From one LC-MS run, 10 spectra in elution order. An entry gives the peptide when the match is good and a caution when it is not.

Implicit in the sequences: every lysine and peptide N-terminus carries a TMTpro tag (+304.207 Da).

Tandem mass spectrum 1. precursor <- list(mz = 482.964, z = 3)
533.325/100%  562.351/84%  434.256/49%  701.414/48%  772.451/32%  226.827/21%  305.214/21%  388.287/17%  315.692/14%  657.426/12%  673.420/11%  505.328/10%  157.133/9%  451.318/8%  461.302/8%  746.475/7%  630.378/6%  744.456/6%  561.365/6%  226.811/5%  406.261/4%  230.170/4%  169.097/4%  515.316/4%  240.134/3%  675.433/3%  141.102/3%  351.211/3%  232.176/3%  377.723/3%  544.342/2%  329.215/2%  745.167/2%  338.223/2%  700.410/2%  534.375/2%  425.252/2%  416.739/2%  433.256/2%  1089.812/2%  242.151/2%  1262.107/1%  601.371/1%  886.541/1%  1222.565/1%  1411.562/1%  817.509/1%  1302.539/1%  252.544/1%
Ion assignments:
  451.318 y1
  562.351 y2
  675.433 y3
  338.223 y3^2
  746.475 y4
  817.509 y5
  434.256 b1
  533.325 b2
  630.378 b3
  701.414 b4
  772.451 b5
  544.342 y2-H2O
  657.426 y3-H2O
  515.316 b2-H2O
  406.261 a1
  505.328 a2
  673.420 a4
  744.456 a5
  141.102 internal PA-CO
  169.097 internal PA
  240.134 internal PAA
  305.214 cleaved tag
Best candidate: EVPAAIQ[Ammonia-loss]K, more likely than not
Precursor neutral mass: 1445.870 Da

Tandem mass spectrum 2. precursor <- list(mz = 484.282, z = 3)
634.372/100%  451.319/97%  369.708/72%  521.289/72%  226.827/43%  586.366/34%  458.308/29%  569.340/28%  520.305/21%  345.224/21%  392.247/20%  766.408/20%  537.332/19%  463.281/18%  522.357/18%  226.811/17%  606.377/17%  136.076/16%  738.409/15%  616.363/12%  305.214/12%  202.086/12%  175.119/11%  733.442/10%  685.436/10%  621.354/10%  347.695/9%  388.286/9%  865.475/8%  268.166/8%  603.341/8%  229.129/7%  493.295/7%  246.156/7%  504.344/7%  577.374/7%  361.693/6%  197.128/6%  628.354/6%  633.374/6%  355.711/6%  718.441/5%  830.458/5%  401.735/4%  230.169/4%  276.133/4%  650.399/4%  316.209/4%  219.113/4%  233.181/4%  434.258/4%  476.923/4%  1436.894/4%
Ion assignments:
  175.119 y1
  246.156 y2
  345.224 y3
  458.308 y4
  586.366 y5
  685.436 y6
  392.247 b1
  463.281 b2
  520.305 b3
  603.341 b4
  766.408 b5
  865.475 b6
  229.129 y2-NH3
  569.340 y5-NH3
  738.409 a5
  136.076 immonium Y
  305.214 cleaved tag
Best candidate: SAGT[Dehydrated]YVQIVAR, highly likely
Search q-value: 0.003 | Precursor neutral mass: 1449.824 Da

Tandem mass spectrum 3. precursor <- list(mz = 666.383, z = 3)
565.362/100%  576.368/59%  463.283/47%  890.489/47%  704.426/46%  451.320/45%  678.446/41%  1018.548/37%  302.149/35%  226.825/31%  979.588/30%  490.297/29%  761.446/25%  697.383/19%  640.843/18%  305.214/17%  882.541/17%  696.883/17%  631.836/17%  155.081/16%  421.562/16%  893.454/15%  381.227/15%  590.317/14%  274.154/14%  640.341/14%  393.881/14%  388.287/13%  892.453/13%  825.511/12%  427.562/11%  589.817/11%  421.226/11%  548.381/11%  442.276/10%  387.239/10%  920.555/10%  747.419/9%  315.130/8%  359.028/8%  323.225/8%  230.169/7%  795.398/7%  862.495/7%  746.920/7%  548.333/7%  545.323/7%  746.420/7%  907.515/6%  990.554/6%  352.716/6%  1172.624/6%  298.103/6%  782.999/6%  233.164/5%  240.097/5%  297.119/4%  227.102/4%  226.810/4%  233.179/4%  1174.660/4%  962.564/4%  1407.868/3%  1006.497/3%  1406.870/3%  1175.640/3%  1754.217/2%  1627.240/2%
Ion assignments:
  451.320 y1
  565.362 y2
  678.446 y3
  825.511 y4
  882.541 y5
  979.588 y6
  490.297 y6^2
  463.283 b2
  576.368 b3
  704.426 b4
  761.446 b5
  890.489 b6
  1018.548 b7
  1172.624 b9
  548.333 y2-NH3
  962.564 y6-NH3
  862.495 a6
  990.554 a7
  155.081 internal PG
  297.119 internal QGE-H2O
  302.149 internal PGF
  315.130 internal QGE
  305.214 cleaved tag
Best candidate: GTIQGEQPGFINK, almost certain
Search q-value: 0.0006 | Precursor neutral mass: 1996.127 Da | Termini: one end was not made by the enzyme

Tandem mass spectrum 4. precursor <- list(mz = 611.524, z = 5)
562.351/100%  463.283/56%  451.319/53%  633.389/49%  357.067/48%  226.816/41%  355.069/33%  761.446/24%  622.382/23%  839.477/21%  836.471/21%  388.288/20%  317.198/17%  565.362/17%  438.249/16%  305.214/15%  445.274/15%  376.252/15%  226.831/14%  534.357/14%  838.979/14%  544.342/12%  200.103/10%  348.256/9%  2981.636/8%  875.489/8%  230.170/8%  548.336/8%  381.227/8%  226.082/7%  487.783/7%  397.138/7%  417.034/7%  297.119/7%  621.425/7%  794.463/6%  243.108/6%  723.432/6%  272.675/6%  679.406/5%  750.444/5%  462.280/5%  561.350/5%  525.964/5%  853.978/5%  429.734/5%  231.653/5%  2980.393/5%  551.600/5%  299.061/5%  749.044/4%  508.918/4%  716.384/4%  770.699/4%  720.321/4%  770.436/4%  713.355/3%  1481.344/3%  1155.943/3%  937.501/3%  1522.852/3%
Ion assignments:
  562.351 b2
  633.389 b3
  317.198 b3^2
  761.446 b5
  381.227 b5^2
  875.489 b6
  438.249 b6^2
  487.783 b7^2
  713.355 y7-H2O
  544.342 b2-H2O
  272.675 b2-H2O^2
  429.734 b6-NH3^2
  534.357 a2
Best candidate: RTAGANVIEAEGVAYIGMRGLSPDGSR as its M+2 isotope, less likely
Precursor neutral mass: 3052.584 Da (M+2 peak)

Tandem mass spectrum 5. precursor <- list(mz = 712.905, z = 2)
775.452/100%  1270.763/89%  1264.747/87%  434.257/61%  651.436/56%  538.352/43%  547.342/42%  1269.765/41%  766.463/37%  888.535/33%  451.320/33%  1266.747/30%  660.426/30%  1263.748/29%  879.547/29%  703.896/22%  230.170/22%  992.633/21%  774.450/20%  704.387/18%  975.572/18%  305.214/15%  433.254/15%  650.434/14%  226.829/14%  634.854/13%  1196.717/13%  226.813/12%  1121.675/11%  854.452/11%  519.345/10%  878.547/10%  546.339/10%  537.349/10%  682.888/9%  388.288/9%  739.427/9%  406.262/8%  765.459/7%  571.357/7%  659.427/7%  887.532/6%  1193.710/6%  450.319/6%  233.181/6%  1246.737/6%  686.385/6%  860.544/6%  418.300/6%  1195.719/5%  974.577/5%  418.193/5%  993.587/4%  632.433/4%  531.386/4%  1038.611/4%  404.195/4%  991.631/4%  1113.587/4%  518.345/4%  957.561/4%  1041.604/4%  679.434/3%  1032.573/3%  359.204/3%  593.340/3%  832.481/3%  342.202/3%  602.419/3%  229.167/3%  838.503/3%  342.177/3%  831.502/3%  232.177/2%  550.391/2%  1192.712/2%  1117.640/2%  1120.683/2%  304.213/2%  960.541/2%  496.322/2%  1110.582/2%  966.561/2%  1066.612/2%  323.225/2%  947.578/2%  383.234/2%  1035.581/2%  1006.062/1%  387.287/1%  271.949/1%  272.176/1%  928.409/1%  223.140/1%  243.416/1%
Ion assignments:
  359.204 y3
  571.357 y5
  686.385 y6
  418.300 b1
  531.386 b2
  602.419 b3
  739.427 b4
  854.452 b5
  1066.612 b7
  342.177 y3-NH3
  1038.611 a7
  703.896 precursor-H2O^2
  704.387 precursor-NH3^2
  305.214 cleaved tag
Best candidate: LLADDIVPSR + a sodium ion in place of a proton (+21.982 Da) (site open), about even
Precursor neutral mass: 1423.795 Da

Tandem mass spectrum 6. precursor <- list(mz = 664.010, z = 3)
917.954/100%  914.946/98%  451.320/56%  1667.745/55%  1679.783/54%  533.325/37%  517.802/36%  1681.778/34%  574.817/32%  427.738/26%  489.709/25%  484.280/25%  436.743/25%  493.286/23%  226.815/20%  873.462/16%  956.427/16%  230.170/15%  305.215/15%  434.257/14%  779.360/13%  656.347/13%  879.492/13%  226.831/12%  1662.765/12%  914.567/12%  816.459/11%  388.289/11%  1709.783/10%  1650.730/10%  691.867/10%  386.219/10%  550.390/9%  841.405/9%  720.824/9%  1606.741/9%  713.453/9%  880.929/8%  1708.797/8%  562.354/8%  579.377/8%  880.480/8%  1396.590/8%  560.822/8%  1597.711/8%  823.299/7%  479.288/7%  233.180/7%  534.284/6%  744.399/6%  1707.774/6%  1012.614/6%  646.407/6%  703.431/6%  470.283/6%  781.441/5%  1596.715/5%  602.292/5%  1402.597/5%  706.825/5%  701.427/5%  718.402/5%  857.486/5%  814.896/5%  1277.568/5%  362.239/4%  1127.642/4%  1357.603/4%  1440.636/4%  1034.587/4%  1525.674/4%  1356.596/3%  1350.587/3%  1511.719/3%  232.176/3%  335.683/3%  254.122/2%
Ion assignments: -
Best candidate: no peptide assigned
Precursor neutral mass: 1989.008 Da

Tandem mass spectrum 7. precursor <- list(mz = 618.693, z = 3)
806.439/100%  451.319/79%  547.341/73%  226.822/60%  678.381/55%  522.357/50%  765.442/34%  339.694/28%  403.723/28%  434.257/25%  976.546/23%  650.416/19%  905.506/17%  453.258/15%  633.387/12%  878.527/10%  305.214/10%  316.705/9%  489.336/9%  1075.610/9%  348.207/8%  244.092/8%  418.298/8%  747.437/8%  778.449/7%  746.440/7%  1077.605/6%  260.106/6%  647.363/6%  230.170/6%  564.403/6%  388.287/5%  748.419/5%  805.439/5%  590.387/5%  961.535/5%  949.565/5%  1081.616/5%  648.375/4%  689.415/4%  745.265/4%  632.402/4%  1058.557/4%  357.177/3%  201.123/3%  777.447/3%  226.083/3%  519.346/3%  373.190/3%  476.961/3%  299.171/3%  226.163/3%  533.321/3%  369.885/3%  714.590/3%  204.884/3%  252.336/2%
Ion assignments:
  451.319 y1
  226.163 y1^2
  522.357 y2
  650.416 y3
  765.442 y4
  878.527 y5
  949.565 y6
  434.257 b1
  547.341 b2
  678.381 b3
  806.439 b4
  905.506 b5
  976.546 b6
  632.402 y3-H2O
  633.387 y3-NH3
  748.419 y4-NH3
  519.346 a2
  778.449 a4
  244.092 internal N[Deamidated]Q
  260.106 internal MQ
  299.171 internal QVA
  357.177 internal LN[Deamidated]Q
  373.190 internal IMQ
  305.214 cleaved tag
Best candidate: EIMQVALN[Deamidated]QAK, almost certain
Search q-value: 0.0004 | Precursor neutral mass: 1853.057 Da

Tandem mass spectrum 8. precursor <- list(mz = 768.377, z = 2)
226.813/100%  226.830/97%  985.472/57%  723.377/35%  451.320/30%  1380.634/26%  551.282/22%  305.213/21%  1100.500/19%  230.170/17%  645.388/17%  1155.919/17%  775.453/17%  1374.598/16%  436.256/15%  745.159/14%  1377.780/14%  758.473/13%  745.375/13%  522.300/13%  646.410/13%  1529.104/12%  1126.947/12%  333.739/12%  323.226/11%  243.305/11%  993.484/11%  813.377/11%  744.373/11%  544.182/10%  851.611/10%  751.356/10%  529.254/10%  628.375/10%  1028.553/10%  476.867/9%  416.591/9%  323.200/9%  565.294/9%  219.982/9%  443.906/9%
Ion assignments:
  522.300 y4
  723.377 y6
  985.472 y8
  1100.500 y9
  436.256 b1
  551.282 b2
  813.377 b4
  305.213 cleaved tag
Best candidate: MN[Deamidated]FDSNSLFR, more likely than not
Precursor neutral mass: 1534.739 Da

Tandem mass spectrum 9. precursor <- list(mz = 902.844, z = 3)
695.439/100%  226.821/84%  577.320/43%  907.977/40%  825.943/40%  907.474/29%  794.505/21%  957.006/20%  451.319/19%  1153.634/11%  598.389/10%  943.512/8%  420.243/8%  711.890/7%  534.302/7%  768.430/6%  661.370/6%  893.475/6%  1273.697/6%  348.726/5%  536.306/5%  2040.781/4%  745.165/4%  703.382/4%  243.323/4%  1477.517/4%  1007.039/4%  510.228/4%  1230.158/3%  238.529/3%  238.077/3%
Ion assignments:
  451.319 y1
  598.389 y2
  695.439 y3
  794.505 y4
  420.243 b1
  1153.634 b5
  577.320 b5^2
  661.370 b7^2
  711.890 b8^2
  768.430 b9^2
  825.943 b10^2
  907.474 b11^2
  957.006 b12^2
  703.382 b8-NH3^2
  907.977 b11^2 iso1
Best candidate: DQ[Deamidated]GKDPATLDYVVPFK, highly likely
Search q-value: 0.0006 | Precursor neutral mass: 2705.510 Da

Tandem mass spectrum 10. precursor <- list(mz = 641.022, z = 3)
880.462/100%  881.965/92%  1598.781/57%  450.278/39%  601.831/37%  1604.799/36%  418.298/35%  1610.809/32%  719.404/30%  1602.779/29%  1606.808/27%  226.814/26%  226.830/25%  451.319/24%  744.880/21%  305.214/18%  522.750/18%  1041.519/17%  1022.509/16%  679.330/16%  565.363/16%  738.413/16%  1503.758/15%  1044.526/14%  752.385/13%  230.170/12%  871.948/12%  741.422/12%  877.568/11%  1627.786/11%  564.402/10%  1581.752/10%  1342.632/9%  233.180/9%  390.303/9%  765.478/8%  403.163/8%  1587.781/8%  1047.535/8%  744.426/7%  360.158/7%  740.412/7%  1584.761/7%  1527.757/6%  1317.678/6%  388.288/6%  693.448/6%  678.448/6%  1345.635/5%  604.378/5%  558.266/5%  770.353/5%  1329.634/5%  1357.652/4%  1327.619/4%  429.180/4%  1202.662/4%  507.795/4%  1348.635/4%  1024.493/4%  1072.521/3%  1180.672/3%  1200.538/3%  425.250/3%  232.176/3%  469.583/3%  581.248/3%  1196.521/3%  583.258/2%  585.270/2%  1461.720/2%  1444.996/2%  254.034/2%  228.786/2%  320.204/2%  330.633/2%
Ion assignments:
  451.319 y1
  564.402 y2
  693.448 y3
  877.568 y5
  507.795 y6^2
  1202.662 y8
  601.831 y8^2
  1317.678 y9
  1503.758 y10
  752.385 y10^2
  418.298 b1
  604.378 b2
  719.404 b3
  1357.652 b9
  390.303 a1
  305.214 cleaved tag
Best candidate: IWDSTDALELK with a sodium ion in place of a proton (+21.982 Da); the site is not settled, highly likely
Precursor neutral mass: 1920.044 Da

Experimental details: Digestion enzyme: trypsin. Instrument = Orbitrap Fusion Lumos.